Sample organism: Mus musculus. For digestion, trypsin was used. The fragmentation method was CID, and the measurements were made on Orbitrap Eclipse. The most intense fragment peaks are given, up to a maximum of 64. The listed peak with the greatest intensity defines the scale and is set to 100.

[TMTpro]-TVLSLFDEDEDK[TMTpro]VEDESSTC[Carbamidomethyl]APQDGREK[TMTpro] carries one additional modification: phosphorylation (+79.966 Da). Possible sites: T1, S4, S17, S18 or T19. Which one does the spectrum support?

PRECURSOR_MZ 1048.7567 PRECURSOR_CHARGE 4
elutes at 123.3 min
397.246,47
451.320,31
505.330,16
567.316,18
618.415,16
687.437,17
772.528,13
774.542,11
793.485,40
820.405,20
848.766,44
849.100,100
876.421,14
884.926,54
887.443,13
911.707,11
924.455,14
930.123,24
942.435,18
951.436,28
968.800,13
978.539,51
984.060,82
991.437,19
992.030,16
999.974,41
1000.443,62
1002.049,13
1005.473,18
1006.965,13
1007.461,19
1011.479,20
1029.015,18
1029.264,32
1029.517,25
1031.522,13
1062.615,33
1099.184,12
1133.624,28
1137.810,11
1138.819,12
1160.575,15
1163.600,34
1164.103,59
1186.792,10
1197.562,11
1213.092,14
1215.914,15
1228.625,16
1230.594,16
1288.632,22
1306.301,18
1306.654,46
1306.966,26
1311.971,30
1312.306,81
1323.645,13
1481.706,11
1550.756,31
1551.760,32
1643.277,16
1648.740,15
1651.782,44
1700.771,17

The site is S4, and the peptide is written [TMTpro]-TVLS[Phospho]LFDEDEDK[TMTpro]VEDESSTC[Carbamidomethyl]APQDGREK[TMTpro]. b2 at 505.330 and b3 at 618.415 can be matched with the modification on S4, but not with it on T1. Supporting ion data: y17(3+) at 848.766, y13(2+) at 884.926 and y19(3+) at 930.123. Fit: S4, not S17. The evidence from y17(3+) at 848.766, y13(2+) at 884.926 and y19(3+) at 930.123 fits S4 and not S18.

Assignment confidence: 0.99
Annotated peaks:
y4(2+)	397.246
y1	451.320
b2	505.330
y7(2+)	567.316
b3	618.415
b4-H3PO4	687.437
y4	793.485
y12(2+)	820.405
y17(3+)	848.766
y17(3+) isotope	849.100
y13-NH3(2+)	876.421
y13(2+)	884.926
y19(3+)	930.123
y14(2+)	942.435
b12-H3PO4(2+)	992.030
y15(2+)	1006.965
y15(2+) isotope	1007.461
y21(3+)	1011.479
b7-H3PO4	1062.615
y7	1133.624
b15-H3PO4(2+)	1163.600
b15-H3PO4(2+) isotope	1164.103
b11-H3PO4	1550.756
b11-H3PO4 isotope	1551.760
b11	1648.740